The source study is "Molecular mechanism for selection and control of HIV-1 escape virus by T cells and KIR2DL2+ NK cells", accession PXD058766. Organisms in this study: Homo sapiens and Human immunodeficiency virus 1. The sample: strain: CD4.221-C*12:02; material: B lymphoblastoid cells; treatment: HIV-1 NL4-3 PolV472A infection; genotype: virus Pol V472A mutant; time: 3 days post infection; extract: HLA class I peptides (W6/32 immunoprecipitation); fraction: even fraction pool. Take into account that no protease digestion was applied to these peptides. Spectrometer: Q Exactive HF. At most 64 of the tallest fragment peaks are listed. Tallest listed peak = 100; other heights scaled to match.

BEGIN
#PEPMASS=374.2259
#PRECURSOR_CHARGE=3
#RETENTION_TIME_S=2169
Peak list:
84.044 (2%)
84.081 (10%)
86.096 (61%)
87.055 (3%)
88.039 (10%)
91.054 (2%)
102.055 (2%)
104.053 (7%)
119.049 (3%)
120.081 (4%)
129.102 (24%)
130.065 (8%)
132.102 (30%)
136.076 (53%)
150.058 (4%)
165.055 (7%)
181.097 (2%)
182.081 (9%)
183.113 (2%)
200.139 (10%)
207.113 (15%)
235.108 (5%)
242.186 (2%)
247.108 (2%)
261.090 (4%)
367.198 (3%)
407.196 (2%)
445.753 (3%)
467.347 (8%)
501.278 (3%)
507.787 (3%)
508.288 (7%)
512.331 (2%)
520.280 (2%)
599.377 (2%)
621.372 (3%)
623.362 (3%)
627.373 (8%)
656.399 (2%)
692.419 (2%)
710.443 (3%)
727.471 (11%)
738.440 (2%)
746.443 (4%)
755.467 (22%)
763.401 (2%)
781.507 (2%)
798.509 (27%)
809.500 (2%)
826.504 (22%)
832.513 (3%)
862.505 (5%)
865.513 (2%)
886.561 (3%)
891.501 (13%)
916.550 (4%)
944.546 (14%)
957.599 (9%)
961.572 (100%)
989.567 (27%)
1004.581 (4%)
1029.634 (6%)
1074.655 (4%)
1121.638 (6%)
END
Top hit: YAKKRGWVL (0.98)
Molecular formula: C54H85N15O11 | Calculated mass: 1119.6553 Da | Precursor error: +0.5 ppm | Matched intensity: 50% | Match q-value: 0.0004 | Protein match: 26S proteasome non-ATPase regulatory subunit 8 (PSMD8, P48556) | Position in protein: 302-310 | Observed mass: 1119.656 Da
Assigned peaks:
961.572 → a8
86.096 → immonium L/I
136.076 → immonium Y
132.102 → y1
989.567 → b8
207.113 → a2
84.081 → immonium K-NH3
957.599 → y8
235.108 → b2
445.753 → b7²⁺
886.561 → y7
Probable second peptide in the scan: NIKDKLKEM, 3+, precursor 373.55. Ions: y1 150.058, y3 407.196, y4 520.280, y6 763.401, y7 891.501, y8 1004.581